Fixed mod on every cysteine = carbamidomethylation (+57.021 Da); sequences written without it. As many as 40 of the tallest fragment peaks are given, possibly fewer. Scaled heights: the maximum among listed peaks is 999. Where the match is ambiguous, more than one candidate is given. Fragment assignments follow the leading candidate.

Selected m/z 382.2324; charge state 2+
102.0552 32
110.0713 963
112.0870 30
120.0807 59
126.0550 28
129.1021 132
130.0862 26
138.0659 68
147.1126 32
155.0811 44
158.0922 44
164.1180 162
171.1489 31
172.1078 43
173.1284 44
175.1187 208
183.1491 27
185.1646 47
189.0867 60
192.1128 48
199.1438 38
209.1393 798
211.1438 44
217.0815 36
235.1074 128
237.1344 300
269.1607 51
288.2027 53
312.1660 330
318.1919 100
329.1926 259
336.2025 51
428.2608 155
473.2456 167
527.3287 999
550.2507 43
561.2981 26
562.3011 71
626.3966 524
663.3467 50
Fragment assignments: y5 527.3287; immonium H 110.0713; a2 209.1393; y6 626.3966; y3-NH3 312.1660; b2 237.1344; y3 329.1926; y1 175.1187; y4 428.2608; b3-H2O 318.1919; b3 336.2025; internal PG 155.0811; y1-NH3 158.0922; internal VV 199.1438; internal VV-CO 171.1489; immonium R-NH3 112.0870
Likeliest peptide: HVVVPGR
Match probability: 99%
Mods: none
Elemental formula: C34H58N12O8
Error: +0.2 ppm
Intensity explained: 77%
Bonds covered: 5 of 6
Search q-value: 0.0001
From protein: STAM-binding protein (STAMBP, O95630)
Protein positions: 256-262
Species: Homo sapiens
Precursor neutral mass: 762.450 Da

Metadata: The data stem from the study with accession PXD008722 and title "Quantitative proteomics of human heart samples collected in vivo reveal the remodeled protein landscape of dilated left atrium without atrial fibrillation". organism=Homo sapiens. Recorded for this sample: material: right atrium biopsy; clinical group: mitral valve regurgitation; fraction: 4. Proteins were subjected to digestion with trypsin. Data were collected with HCD fragmentation on Q Exactive.